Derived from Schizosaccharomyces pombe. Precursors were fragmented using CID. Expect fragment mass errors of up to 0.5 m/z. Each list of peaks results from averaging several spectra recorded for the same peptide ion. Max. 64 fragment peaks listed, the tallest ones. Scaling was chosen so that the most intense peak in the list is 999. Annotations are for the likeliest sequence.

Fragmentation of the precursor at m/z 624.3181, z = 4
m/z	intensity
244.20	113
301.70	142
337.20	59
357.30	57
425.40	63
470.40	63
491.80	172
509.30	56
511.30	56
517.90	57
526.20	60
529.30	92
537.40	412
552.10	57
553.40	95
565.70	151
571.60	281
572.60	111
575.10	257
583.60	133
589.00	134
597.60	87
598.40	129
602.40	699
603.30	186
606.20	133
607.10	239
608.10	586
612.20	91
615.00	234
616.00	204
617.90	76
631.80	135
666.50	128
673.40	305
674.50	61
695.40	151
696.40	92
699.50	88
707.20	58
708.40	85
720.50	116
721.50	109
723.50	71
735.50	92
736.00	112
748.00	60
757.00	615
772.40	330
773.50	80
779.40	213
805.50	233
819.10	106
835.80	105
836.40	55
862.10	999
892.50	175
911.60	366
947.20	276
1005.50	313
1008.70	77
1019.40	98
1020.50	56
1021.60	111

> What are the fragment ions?
862.10 (b15++), 602.40 (y6), 757.00 (b13++), 608.10 (b16+++), 537.40 (b14+++), 911.60 (b16++), 772.40 (y8), 673.40 (y7), 947.20 (b17++), 805.50 (b14++), 491.80 (y10++), 301.70 (y6++), 699.50 (b12++), 773.50 (y8 13C), 674.50 (y7 13C), 526.20 (b9++), 337.20 (y7++)

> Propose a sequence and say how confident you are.
  RPVHLSFDVDAC[Carbamidomethyl]DPIVAPATGTR (prob. 0.99)

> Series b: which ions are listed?
b9, b12, b13, b14, b15, b16 and b17.